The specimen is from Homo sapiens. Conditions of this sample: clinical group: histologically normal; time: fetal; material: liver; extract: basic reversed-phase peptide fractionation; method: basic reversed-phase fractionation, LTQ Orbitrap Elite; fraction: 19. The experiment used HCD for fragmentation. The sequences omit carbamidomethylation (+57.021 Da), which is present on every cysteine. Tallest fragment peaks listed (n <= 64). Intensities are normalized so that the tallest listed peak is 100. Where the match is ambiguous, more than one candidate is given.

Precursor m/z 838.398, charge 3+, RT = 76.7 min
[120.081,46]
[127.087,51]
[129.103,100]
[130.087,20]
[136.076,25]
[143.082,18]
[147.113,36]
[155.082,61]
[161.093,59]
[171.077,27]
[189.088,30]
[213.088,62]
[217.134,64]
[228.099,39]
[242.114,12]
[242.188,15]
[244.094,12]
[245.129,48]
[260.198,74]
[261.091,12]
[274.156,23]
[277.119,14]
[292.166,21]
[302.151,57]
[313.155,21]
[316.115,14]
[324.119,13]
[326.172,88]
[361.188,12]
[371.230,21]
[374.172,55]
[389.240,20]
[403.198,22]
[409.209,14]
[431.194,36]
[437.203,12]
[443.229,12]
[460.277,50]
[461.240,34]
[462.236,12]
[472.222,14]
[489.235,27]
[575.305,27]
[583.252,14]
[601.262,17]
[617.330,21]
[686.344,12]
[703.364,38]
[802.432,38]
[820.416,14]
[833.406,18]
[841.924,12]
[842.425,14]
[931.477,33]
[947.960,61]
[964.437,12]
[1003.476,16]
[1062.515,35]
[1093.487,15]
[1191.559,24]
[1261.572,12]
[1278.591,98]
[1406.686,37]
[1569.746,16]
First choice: TSGPFEPDLYKSEMEVQDAELK (prob. 99%)
Modified residues: none
Formula: C110H169N25O40S
Monoisotopic mass: 2512.1679 Da
Bond coverage: 16 of 21
Precursor neutral mass: 2512.172 Da
Residues the ladder does not order: T1-S2, G3-E6, P7-D8
Identified fragments:
imm. F	120.081
internal-GP-CO	127.087
y1-H2O	129.103
y1-NH3	130.087
imm. Y	136.076
y1	147.113
internal-GP	155.082
a2	161.093
b2-H2O	171.077
b2	189.088
internal-PD	213.088
internal-PF-CO	217.134
b3-H2O	228.099
internal-SGP	242.114
y2-H2O	242.188
internal-QD	244.094
internal-PF	245.129
y2	260.198
internal-EM	261.091
internal-FE	277.119
internal-YK	292.166
internal-GPF	302.151
internal-DAE	316.115
internal-PDL	326.172
y3-H2O	371.230
internal-PFE	374.172
y3	389.240
internal-GPFE	431.194
y4	460.277
b5-H2O	472.222
internal-PDLY	489.235
y5	575.305
b6-H2O	601.262
internal-PDLYK	617.330
y6-NH3	686.344
y6	703.364
y7	802.432
y14-NH3++	833.406
y14++	841.924
y14++ isotope	842.425
y8	931.477
y16++	947.960
y17-H2O++	1003.476
y9	1062.515
y10	1191.559
y11-NH3	1261.572
y11	1278.591
y12	1406.686
y13	1569.746